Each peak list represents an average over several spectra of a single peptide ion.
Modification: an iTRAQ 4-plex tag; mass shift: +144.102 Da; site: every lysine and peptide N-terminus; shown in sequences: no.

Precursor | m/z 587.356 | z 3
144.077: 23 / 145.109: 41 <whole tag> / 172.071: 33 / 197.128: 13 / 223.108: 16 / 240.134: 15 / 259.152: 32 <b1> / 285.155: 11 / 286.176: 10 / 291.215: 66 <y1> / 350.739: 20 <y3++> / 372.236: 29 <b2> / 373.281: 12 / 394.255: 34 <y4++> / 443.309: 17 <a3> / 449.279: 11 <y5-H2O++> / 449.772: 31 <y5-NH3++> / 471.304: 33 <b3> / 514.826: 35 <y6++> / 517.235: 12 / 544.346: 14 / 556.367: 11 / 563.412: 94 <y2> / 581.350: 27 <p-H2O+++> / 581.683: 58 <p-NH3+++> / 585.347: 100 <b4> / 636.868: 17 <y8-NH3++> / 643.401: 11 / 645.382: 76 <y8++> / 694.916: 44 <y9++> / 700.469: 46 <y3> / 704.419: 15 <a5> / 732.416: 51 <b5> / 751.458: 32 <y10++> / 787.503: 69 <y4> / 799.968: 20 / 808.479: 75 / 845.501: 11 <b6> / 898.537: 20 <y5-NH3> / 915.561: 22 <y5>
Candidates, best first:
1) NLVNFLQSHKK - 0.99
PTMs: only the fixed ones; Molecular formula: C72[13C]9H134N21[15N]3O19; Monoisotopic mass: 1759.0470 Da; Matched intensity: 79%; Bond coverage: 10 of 10; Protein's organism: Plasmodium falciparum; Order taken from the database: none

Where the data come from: Material from Plasmodium falciparum was analysed. Fragment ions were generated by HCD.